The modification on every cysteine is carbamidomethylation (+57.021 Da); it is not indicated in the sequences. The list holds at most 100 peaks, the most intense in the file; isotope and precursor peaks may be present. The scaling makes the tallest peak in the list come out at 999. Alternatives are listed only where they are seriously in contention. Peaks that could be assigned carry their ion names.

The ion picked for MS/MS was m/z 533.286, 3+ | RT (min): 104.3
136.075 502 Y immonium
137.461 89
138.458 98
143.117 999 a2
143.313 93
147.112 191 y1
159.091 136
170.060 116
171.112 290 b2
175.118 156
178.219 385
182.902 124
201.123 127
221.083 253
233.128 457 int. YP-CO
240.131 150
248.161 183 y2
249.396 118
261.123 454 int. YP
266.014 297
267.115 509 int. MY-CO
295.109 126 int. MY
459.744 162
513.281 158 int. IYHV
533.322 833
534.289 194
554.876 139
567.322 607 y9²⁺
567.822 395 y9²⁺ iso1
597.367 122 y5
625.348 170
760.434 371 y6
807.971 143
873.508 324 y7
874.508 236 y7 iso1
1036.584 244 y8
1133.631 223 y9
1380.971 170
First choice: GLMYPYIYHVLTK, probability 0.99
Mods: none
Theoretical neutral mass: 1596.8374 Da
Share of listed intensity explained: 62%
Bond coverage: 8 of 12
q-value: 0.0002
Protein: Constitutive coactivator of PPAR-gamma-like protein 2 (FAM120C, Q9NX05)
Residues: 618-630
Residues the ladder does not order: G1-L2, M3-Y4, H9-L11

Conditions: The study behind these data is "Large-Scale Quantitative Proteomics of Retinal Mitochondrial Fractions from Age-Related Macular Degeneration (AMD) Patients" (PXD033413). The specimen is from Homo sapiens. The sample: material: retinal pigment epithelium, organelle-enriched fraction; clinical group: no AMD (Minnesota Grading System stage 1). The proteins underwent trypsin digestion. MS instrument: Orbitrap Fusion Lumos.